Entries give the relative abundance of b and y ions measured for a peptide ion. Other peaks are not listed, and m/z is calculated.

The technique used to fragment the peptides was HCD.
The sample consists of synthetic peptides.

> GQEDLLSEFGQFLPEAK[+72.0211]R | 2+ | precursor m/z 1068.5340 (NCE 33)
```
175.119;100 [y1+]
186.087;34 [b2+]
315.130;25 [b3+]
672.367;58 [y5+]
1117.600;29 [y9+]
1264.668;40 [y10+]
1393.711;37 [y11+]
1480.743;76 [y12+]
1593.827;29 [y13+]
```

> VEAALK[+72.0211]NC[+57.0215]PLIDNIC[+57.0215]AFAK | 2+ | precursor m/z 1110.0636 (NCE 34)
```
147.113;23 [y1+]
218.150;23 [y2+]
229.118;60 [b2+]
300.155;100 [b3+]
365.218;20 [y3+]
371.193;45 [b4+]
436.255;18 [y4+]
484.277;18 [b5+]
582.808;33 [y10++]
684.393;15 [b6+]
1535.734;29 [y13+]
```

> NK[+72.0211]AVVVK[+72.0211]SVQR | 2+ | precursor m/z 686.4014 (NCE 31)
```
175.119;33 [y1+]
303.178;4 [y2+]
315.166;100 [b2+]
386.203;66 [b3+]
394.735;2 [y6++]
402.246;2 [y3+]
444.269;1 [y7++]
485.272;16 [b4+]
489.278;13 [y4+]
493.803;1 [y8++]
584.340;3 [b5+]
599.346;1 [b10++]
683.409;1 [b6+]
689.394;20 [y5+]
788.462;29 [y6+]
883.525;2 [b7+]
887.531;56 [y7+]
970.557;1 [b8+]
986.599;40 [y8+]
1057.636;83 [y9+]
```

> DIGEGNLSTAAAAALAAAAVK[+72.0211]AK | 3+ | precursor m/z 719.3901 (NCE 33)
```
147.113;8 [y1+]
218.150;12 [y2+]
229.118;32 [b2+]
259.171;2 [y4++]
286.140;12 [b3+]
330.208;1 [y6++]
415.182;9 [b4+]
418.266;52 [y3+]
517.334;38 [y4+]
588.372;49 [y5+]
659.409;68 [y6+]
699.331;16 [b7+]
730.446;98 [y7+]
786.363;3 [b8+]
801.483;100 [y8+]
887.411;3 [b9+]
914.567;34 [y9+]
958.448;12 [b10+]
985.604;25 [y10+]
1029.485;24 [b11+]
1056.641;13 [y11+]
1100.522;18 [b12+]
1127.678;9 [y12+]
1171.559;11 [b13+]
1198.715;4 [y13+]
1242.596;21 [b14+]
1269.753;3 [y14+]
1355.680;1 [b15+]
1370.800;2 [y15+]
1457.832;3 [y16+]
```

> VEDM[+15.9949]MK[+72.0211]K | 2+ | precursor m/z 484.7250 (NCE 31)
```
147.113;26 [y1+]
229.118;58 [b2+]
313.156;2 [y4++]
344.145;9 [b3+]
347.229;27 [y2+]
370.669;4 [y5++]
478.269;16 [y3+]
491.181;2 [b4+]
622.221;2 [b5+]
625.305;21 [y4+]
740.332;100 [y5+]
822.337;1 [b6+]
869.374;66 [y6+]
```

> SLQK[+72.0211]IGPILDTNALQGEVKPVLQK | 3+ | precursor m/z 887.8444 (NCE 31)
```
147.113;30 [y1+]
201.123;40 [b2+]
244.166;5 [y4++]
275.171;12 [y2+]
329.182;67 [b3+]
388.255;21 [y3+]
455.274;12 [b8++]
487.324;5 [y4+]
529.298;89 [b4+]
563.335;5 [y10++]
584.377;60 [y5+]
619.877;5 [y11++]
642.382;13 [b5+]
712.472;18 [y6+]
762.941;8 [y14++]
811.540;8 [y7+]
820.454;1 [y15++]
876.996;15 [y16++]
940.583;2 [y8+]
982.065;22 [y18++]
997.604;37 [y9+]
1010.576;100 [y19++]
1067.118;22 [y20++]
1125.663;33 [y10+]
1137.639;4 [b21++]
1137.651;4 [b10+]
1167.176;5 [y21++]
1238.747;13 [y11+]
1309.784;9 [y12+]
1352.742;2 [b12+]
1423.827;3 [y13+]
1524.874;10 [y14+]
1536.863;56 [b14+]
1639.901;8 [y15+]
1866.069;2 [y17+]
```

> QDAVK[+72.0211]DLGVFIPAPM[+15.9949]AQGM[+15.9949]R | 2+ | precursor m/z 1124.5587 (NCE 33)
```
175.119;53 [y1+]
244.093;28 [b2+]
315.130;79 [b3+]
414.198;35 [b4+]
552.270;18 [y10++]
614.314;19 [b5+]
729.341;19 [b6+]
822.360;13 [y7+]
899.447;24 [b8+]
935.474;17 [b17++]
990.450;100 [y9+]
998.515;23 [b9+]
1103.534;28 [y10+]
1250.602;13 [y11+]
1834.919;16 [y16+]
```

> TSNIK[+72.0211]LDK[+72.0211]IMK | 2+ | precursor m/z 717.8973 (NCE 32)
```
147.113;48 [y1+]
189.087;26 [b2+]
278.153;27 [y2+]
303.130;58 [b3+]
391.237;8 [y3+]
416.214;18 [b4+]
422.724;2 [b7++]
510.294;7 [y7++]
522.782;1 [b8++]
566.836;10 [y8++]
591.353;18 [y4+]
616.330;4 [b5+]
623.857;6 [y9++]
667.373;8 [y10++]
706.380;37 [y5+]
729.414;6 [b6+]
819.464;70 [y6+]
844.441;1 [b7+]
1019.581;100 [y7+]
1132.665;17 [y8+]
1246.708;9 [y9+]
1288.682;1 [b10+]
1333.740;1 [y10+]
```

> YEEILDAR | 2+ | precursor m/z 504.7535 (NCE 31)
```
175.119;48 [y1+]
237.637;2 [y4++]
246.156;83 [y2+]
293.113;52 [b2+]
294.179;5 [y5++]
361.183;20 [y3+]
422.156;14 [b3+]
474.267;27 [y4+]
535.240;2 [b4+]
587.351;37 [y5+]
716.394;100 [y6+]
763.351;3 [b6+]
834.388;2 [b7+]
845.436;33 [y7+]
```

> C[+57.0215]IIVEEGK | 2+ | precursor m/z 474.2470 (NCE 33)
```
147.113;18 [y1+]
204.134;40 [y2+]
274.122;43 [b2+]
333.177;36 [y3+]
387.206;9 [b3+]
462.219;46 [y4+]
486.274;4 [b4+]
561.288;57 [y5+]
674.372;100 [y6+]
787.456;9 [y7+]
```